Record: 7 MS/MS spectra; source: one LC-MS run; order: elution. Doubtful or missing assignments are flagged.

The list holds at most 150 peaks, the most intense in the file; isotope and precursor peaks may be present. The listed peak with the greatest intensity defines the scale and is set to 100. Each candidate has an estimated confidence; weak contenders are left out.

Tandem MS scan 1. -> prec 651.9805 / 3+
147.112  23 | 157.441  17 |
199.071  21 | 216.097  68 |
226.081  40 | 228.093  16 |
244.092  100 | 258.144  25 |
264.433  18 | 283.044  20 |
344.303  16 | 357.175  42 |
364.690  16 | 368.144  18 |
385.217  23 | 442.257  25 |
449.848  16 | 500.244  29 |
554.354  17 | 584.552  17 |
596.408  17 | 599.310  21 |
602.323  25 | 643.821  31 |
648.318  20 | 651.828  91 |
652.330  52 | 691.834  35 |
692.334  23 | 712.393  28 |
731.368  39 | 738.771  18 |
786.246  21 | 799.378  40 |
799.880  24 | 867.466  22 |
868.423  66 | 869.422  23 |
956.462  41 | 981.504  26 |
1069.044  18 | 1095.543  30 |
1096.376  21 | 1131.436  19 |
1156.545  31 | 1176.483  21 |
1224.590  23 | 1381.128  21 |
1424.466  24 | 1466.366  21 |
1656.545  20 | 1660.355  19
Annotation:
y5: 602.323
y6: 731.368
y7: 868.423
y8: 981.504
y9: 1095.543
y10: 1224.590
y11²⁺: 648.318
y12²⁺: 691.834
y14²⁺: 799.378
b2: 244.092
b3: 357.175
b2-H2O: 226.081
a2: 216.097
y12²⁺ 13C: 692.334
y14²⁺ 13C: 799.880
y7 13C: 869.422
Assignment: NELSQSAENLHEEVAQR, 0.99

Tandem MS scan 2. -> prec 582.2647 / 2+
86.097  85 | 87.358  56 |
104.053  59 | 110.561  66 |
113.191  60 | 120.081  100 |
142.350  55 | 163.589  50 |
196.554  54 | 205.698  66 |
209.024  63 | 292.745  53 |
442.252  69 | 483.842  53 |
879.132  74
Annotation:
b3: 442.252
Assignment: RREEEEC[+57.0215]R, 0.60

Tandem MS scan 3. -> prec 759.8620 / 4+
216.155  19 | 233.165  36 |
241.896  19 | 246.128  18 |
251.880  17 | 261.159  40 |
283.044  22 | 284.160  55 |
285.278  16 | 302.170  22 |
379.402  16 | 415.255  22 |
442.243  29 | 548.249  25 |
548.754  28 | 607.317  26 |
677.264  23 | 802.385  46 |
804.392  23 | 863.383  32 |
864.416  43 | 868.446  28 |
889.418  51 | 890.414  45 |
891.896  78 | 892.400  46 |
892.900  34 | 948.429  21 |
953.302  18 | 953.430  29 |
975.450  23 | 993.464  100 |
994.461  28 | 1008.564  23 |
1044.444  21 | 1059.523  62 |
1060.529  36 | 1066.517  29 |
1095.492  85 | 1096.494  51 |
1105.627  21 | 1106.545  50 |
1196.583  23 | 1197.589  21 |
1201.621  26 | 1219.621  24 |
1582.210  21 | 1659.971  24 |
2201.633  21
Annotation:
y7: 802.385
y8: 889.418
y10: 1059.523
y11: 1196.583
y16²⁺: 863.383
y17²⁺: 891.896
y18²⁺: 948.429
b9: 868.446
y8 13C: 890.414
y17²⁺ 13C: 892.400
y17²⁺ 13C2: 892.900
y10 13C: 1060.529
y11 13C: 1197.589
Assignment: ETGKPVAANLC[+57.0215]IGPEGDMHGISPAEC[+57.0215]AVR, 0.90

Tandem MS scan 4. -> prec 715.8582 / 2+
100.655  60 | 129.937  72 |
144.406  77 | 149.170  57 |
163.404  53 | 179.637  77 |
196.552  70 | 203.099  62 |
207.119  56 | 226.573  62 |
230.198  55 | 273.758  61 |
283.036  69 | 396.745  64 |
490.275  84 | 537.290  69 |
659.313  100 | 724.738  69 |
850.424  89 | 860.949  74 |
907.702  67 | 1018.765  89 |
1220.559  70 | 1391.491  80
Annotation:
y4: 490.275
y7: 850.424
y11: 1220.559
y12²⁺: 659.313
Assignment: LPTGPDSC[+57.0215]IPAFR, 0.90

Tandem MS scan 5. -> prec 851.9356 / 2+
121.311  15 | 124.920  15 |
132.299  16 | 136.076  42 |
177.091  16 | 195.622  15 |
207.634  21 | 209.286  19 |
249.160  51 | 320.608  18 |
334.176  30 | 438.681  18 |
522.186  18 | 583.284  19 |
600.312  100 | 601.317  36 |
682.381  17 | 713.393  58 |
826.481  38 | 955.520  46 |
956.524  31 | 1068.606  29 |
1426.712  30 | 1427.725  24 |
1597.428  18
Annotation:
y5: 600.312
y6: 713.393
y7: 826.481
y8: 955.520
y9: 1068.606
y13: 1426.712
b3: 334.176
y5-NH3: 583.284
a2: 249.160
Y immonium: 136.076
y5 13C: 601.317
y8 13C: 956.524
y13 13C: 1427.725
Assignment: IYGADDIELLPEAQR, 0.99

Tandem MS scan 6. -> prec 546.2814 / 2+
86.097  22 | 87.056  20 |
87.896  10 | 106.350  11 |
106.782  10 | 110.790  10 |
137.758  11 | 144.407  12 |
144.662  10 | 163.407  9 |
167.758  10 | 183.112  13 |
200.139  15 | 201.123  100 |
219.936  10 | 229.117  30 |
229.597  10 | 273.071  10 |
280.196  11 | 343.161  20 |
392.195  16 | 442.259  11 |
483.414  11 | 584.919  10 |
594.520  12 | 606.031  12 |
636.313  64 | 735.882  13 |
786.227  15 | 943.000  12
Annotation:
y4: 392.195
y6: 636.313
b2: 229.117
b3: 343.161
a2: 201.123
L/I immonium: 86.097
N immonium: 87.056
Assignment: DLNLPFGGMK, 0.90

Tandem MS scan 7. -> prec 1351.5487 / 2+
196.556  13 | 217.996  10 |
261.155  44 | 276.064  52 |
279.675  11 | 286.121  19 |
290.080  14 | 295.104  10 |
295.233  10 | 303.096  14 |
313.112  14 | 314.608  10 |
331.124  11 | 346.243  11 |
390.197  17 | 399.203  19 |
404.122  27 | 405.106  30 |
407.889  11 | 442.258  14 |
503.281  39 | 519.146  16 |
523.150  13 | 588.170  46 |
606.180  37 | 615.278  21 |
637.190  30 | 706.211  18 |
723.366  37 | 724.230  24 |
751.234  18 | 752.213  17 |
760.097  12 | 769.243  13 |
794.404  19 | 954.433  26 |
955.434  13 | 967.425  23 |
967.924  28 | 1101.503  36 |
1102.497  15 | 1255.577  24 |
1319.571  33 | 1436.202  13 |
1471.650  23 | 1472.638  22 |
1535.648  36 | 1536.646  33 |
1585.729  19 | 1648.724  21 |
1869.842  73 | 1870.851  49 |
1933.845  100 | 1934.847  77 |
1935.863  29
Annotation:
y3: 261.155
y4: 390.197
y5: 503.281
y7: 723.366
y8: 794.404
y9: 954.433
y10: 1101.503
y12: 1319.571
y14: 1535.648
y15: 1648.724
y18: 1933.845
y18²⁺: 967.425
b2: 276.064
b3: 405.106
b4: 519.146
b5: 606.180
b6: 769.243
y12-CH4SO: 1255.577
y14-CH4SO: 1471.650
y18-CH4SO: 1869.842
b5-H2O: 588.170
b6-H2O: 751.234
b6-NH3: 752.213
internal PGM: 286.121
internal C[+57.0215]E: 290.080
internal ENS-H2O: 313.112
internal ENS: 331.124
internal PGMI: 399.203
internal C[+57.0215]EN: 404.122
internal PGMITD: 615.278
y9 13C: 955.434
y18²⁺ 13C: 967.924
y14 13C: 1536.646
y18-CH4SO 13C: 1870.851
y18 13C: 1934.847
y18 13C2: 1935.863
Assignment: DC[+57.0215]ENSYPGMITDAM[+15.9949]FC[+57.0215]AGYLEGGK, 0.99

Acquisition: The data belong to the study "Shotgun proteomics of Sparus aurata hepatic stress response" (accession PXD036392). Sample origin: Sparus aurata. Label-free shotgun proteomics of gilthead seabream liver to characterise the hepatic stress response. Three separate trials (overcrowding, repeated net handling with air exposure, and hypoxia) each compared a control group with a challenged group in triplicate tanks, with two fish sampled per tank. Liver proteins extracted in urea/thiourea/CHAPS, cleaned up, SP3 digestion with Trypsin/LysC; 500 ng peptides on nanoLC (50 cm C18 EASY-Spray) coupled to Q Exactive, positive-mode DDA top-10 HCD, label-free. Sample details: material: liver; trial: net handling; time: 45 days. Cleavage enzyme: trypsin. The mass spectrometer was Q Exactive.